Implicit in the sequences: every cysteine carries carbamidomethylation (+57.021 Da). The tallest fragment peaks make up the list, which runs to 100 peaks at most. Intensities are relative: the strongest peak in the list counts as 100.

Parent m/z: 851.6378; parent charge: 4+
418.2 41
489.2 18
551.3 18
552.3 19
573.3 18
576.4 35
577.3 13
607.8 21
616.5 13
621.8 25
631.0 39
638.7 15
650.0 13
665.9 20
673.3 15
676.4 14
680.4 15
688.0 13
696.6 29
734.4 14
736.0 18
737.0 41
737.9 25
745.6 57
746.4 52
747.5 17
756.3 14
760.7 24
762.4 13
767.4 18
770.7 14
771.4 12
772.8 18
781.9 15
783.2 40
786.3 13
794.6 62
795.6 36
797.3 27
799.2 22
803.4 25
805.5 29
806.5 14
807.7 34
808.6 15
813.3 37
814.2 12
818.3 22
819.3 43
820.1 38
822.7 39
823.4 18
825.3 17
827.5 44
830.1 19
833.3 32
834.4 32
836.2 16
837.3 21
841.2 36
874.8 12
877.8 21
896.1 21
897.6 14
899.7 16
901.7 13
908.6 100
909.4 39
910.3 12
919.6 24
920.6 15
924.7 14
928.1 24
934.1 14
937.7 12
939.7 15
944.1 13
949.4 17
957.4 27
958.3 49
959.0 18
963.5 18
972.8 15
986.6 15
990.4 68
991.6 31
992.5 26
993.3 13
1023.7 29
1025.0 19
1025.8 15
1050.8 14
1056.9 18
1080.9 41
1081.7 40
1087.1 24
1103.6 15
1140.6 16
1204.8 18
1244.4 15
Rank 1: HLSNVS[Phospho]STGS[Phospho]IDMVDSPQLATLADEVSASLAK (prob. 0.20); alternatively HLSNVSS[Phospho]TGS[Phospho]IDMVDSPQLATLADEVSASLAK (prob. 0.20); alternatively HLSNVS[Phospho]S[Phospho]TGSIDMVDSPQLATLADEVSASLAK (prob. 0.15); alternatively HLSNVSST[Phospho]GS[Phospho]IDMVDSPQLATLADEVSASLAK (prob. 0.05)
Positional isomers that this scan does not fully resolve.
Ions assigned, assuming the first:
418.2 → y4
489.2 → y5
551.3 → b5
573.3 → b11-H3PO4++
576.4 → y6
577.3 → y6 M+1
631.0 → b12-H3PO4++
803.4 → b15-H3PO4++
807.7 → y16++
827.5 → parent-H3PO4++++
896.1 → b16++
908.6 → y18++
919.6 → y9
920.6 → y9 M+1
958.3 → y19++
963.5 → b9
990.4 → y10
1023.7 → y20++
1080.9 → y21++
1103.6 → y11
1204.8 → y12

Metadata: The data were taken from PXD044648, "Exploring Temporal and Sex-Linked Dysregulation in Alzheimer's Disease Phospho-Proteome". Sample source (organism): Mus musculus. Experimental condition: material: hippocampus; time: 9 months of age; extract: TiO2-enriched phosphopeptides. The proteins were cleaved with trypsin. The measurements used LTQ Orbitrap Elite as the mass spectrometer and CID for fragmentation. MS2 resolution: low (0.5 m/z tolerance).